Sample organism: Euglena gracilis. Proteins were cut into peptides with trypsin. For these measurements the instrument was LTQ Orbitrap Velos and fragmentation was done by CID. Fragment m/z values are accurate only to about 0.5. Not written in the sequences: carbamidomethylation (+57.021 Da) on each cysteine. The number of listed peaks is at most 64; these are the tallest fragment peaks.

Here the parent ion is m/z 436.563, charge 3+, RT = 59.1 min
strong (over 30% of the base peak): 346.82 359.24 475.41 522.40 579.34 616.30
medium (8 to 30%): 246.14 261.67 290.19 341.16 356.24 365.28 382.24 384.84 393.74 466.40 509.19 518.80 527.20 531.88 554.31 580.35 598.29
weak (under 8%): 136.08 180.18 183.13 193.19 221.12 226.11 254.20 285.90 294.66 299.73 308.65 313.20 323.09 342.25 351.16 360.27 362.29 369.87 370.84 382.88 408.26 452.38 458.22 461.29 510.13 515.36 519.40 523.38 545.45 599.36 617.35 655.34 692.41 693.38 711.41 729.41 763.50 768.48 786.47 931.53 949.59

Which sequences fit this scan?
  EAASWALGYIAR: 99%

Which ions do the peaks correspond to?
ion	m/z
Y immonium	136.08
b2-H2O	183.13
y2	246.14
b3-H2O	254.20
y4²⁺	261.67
y5²⁺	290.19
b6²⁺	308.65
b4-H2O	341.16
y6²⁺	346.82
b7-H2O²⁺	356.24
y3	359.24
y3 iso1	360.27
b7²⁺	365.28
y7²⁺	382.24
b8-H2O²⁺	384.84
b8²⁺	393.74
b9-H2O²⁺ or y8-H2O²⁺	466.40
y8²⁺ or b9²⁺	475.41
y9²⁺	518.80
y4	522.40
y4 iso1	523.38
b5-H2O	527.20
b10²⁺	531.88
y10²⁺	554.31
y5	579.34
y5 iso1	580.35
b6-H2O	598.29
b6-H2O iso1	599.36
b6	616.30
b6 iso1	617.35
y6	692.41
y6 iso1	693.38
b7-H2O	711.41
b7	729.41
y7	763.50
b8	786.47

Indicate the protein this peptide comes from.
Hypothetical central apparatus protein (E9NSF2), residues 142 to 153.